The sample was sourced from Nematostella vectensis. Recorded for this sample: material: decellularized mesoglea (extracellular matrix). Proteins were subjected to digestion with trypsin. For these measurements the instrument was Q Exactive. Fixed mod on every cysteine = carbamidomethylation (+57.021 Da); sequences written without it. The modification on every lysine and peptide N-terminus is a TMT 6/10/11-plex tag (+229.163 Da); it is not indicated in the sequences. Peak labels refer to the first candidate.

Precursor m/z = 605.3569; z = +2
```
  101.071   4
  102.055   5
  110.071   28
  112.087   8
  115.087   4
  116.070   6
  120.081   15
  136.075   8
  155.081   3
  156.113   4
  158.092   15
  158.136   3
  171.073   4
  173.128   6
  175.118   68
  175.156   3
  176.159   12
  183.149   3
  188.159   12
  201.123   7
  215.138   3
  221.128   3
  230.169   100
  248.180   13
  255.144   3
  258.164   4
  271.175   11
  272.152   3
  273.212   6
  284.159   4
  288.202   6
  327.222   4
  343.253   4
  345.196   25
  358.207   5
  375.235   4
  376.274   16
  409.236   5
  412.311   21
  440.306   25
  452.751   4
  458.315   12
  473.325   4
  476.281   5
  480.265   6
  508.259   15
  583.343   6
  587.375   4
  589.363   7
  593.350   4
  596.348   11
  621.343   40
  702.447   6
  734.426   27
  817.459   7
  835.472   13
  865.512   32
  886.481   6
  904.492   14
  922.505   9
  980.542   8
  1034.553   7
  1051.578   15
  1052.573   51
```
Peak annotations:
| m/z | ion |
|---|---|
| 175.118 | y1 |
| 288.202 | y2 |
| 375.235 | y3 |
| 476.281 | y4 |
| 589.363 | y5 |
| 702.447 | y6 |
| 865.512 | y7 |
| 345.196 | b1 |
| 508.259 | b2 |
| 621.343 | b3 |
| 734.426 | b4 |
| 835.472 | b5 |
| 922.505 | b6 |
| 158.092 | y1-NH3 |
| 271.175 | y2-NH3 |
| 358.207 | y3-NH3 |
| 817.459 | b5-H2O |
| 904.492 | b6-H2O |
| 480.265 | a2 |
| 593.350 | a3 |
| 596.348 | p-H2O++ |
| 173.128 | internal-SL-CO |
| 201.123 | internal-SL |
| 215.138 | internal-LT |
| 112.087 | immonium R-NH3 |
| 136.075 | immonium Y |
| 230.169 | whole tag |
ID: DYLLTSLR
Estimated probability: 0.99
Formula: C52[13C]4H93N12[15N]O16 | Calculated monoisotopic mass: 1208.6968 Da | Mass error: +2.0 ppm | Share of listed intensity explained: 58% | Bonds covered: 7 of 7 | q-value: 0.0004 | Source protein: G-protein coupled receptors family 3 profile domain-containing protein (NEMVEDRAFT_v1g206093, A7S379) | Order not shown by the fragments: none